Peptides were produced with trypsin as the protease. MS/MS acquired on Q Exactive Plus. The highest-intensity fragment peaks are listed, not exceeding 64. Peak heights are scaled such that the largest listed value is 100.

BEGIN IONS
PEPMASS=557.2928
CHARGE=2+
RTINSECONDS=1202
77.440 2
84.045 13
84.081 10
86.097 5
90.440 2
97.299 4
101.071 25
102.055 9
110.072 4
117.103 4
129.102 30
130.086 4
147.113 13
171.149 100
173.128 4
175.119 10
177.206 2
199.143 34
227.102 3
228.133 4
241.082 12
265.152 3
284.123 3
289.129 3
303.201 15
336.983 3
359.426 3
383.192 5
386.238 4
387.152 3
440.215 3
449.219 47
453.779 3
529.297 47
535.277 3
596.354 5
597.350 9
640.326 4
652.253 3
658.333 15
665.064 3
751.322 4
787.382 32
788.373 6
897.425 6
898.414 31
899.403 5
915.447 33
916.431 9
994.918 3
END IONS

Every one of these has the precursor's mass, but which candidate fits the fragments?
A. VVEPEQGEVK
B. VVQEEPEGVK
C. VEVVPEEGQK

The peptide is VVQEEPEGVK (B).

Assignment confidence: secure, 99%
What each peak is: {"84.045": "Imm-E-18", "84.081": "Imm-K-17", "101.071": "Imm-Q", "102.055": "Imm-E", "129.102": "y1-18", "130.086": "y1-17", "147.113": "y1", "171.149": "a2", "199.143": "b2", "227.102": "int EP", "228.133": "int VQ", "265.152": "y5^2+", "284.123": "int PEG", "303.201": "y3", "383.192": "int PEGV", "387.152": "int QEE", "449.219": "y8-18^2+", "529.297": "y5", "640.326": "y6-18", "658.333": "y6", "787.382": "y7", "897.425": "y8-18", "898.414": "y8-17", "915.447": "y8"}